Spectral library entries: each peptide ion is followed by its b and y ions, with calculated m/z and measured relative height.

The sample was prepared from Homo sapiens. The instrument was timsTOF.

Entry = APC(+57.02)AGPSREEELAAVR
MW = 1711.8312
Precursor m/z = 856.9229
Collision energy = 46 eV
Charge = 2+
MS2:
mz 345.224 intens 537 <y3>
mz 457.186 intens 444 <b5>
mz 529.346 intens 213 <y5>
mz 658.388 intens 343 <y6>
mz 787.431 intens 259 <y7>
mz 797.372 intens 204 <b8>
mz 1055.458 intens 1000 <b10>
mz 1072.575 intens 343 <y9>
mz 1297.584 intens 694 <b12>

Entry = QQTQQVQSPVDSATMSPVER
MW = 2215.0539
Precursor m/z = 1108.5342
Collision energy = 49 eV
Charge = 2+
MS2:
mz 486.231 intens 633 <b4>
mz 500.283 intens 569 <y4>
mz 587.315 intens 1000 <y5>
mz 614.289 intens 560 <b5>
mz 713.358 intens 624 <b6>
mz 819.403 intens 514 <y7>
mz 1288.620 intens 504 <y12>
mz 1375.652 intens 303 <y13>

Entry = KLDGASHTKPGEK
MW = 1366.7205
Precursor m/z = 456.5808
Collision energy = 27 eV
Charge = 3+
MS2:
mz 398.719 intens 694 <y7^2>
mz 430.230 intens 1000 <y4>
mz 469.756 intens 744 <b9^2>
mz 506.265 intens 818 <y10^2>
mz 558.325 intens 512 <y5>
mz 563.778 intens 802 <y11^2>
mz 572.304 intens 298 <b6>
mz 611.315 intens 827 <b12^2>
mz 620.320 intens 760 <y12^2>
mz 659.372 intens 380 <y6>
mz 709.363 intens 83 <b7>
mz 796.431 intens 74 <y7>
mz 810.410 intens 463 <b8>
mz 883.463 intens 149 <y8>
mz 938.505 intens 421 <b9>
mz 1011.522 intens 446 <y10>

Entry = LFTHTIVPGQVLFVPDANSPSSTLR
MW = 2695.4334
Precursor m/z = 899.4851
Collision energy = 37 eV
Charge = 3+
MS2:
mz 499.266 intens 456 <b4>
mz 547.803 intens 406 <b10^2>
mz 563.315 intens 528 <y5>
mz 572.783 intens 411 <y11^2>
mz 597.338 intens 361 <b11^2>
mz 600.314 intens 617 <b5>
mz 622.318 intens 561 <y12^2>
mz 653.880 intens 1000 <b12^2>
mz 660.367 intens 617 <y6>
mz 713.398 intens 556 <b6>
mz 727.414 intens 750 <b13^2>
mz 747.400 intens 267 <y7>
mz 752.394 intens 222 <y14^2>
mz 776.948 intens 500 <b14^2>
mz 812.466 intens 222 <b7>
mz 882.988 intens 156 <b16^2>
mz 932.480 intens 528 <y9>
mz 966.541 intens 172 <b9>
mz 1019.044 intens 278 <b19^2>
mz 1047.506 intens 450 <y10>
mz 1067.570 intens 317 <b20^2>
mz 1094.599 intens 428 <b10>
mz 1144.559 intens 161 <y11>
mz 1193.668 intens 400 <b11>
mz 1243.628 intens 372 <y12>
mz 1306.752 intens 294 <b12>
mz 1390.696 intens 317 <y13>
mz 1453.820 intens 467 <b13>

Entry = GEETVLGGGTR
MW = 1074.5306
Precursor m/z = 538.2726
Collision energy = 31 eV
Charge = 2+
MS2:
mz 316.114 intens 584 <b3>
mz 390.210 intens 530 <y4>
mz 417.162 intens 337 <b4>
mz 447.231 intens 1000 <y5>
mz 560.315 intens 728 <y6>
mz 659.383 intens 589 <y7>
mz 760.431 intens 624 <y8>
mz 889.474 intens 213 <y9>

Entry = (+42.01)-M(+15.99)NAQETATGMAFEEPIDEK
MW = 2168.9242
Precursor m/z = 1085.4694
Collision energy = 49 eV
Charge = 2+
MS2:
mz 391.182 intens 804 <y3>
mz 601.319 intens 1000 <y5>
mz 730.362 intens 500 <y6>
mz 859.404 intens 696 <y7>
mz 1006.473 intens 609 <y8>
mz 1077.510 intens 772 <y9>
mz 1208.550 intens 359 <y10>
mz 1265.572 intens 500 <y11>
mz 1437.657 intens 500 <y13>

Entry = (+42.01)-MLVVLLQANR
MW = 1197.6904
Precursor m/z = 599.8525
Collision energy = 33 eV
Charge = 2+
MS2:
mz 287.142 intens 987 <b2>
mz 386.211 intens 740 <b3>
mz 485.279 intens 857 <b4>
mz 601.342 intens 844 <y5>
mz 714.426 intens 727 <y6>
mz 813.494 intens 1000 <y7>
mz 912.562 intens 675 <y8>

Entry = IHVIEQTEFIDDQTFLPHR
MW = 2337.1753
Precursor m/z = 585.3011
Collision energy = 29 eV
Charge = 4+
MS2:
mz 350.219 intens 500 <b3>
mz 409.231 intens 742 <y3>
mz 463.303 intens 547 <b4>
mz 522.315 intens 531 <y4>
mz 592.345 intens 1000 <b5>
mz 621.317 intens 391 <y10^2>
mz 669.383 intens 289 <y5>
mz 720.404 intens 320 <b6>
mz 770.431 intens 648 <y6>
mz 938.447 intens 820 <y15^2>
mz 950.494 intens 258 <b8>
mz 965.483 intens 328 <b16^2>
mz 1128.543 intens 227 <y9>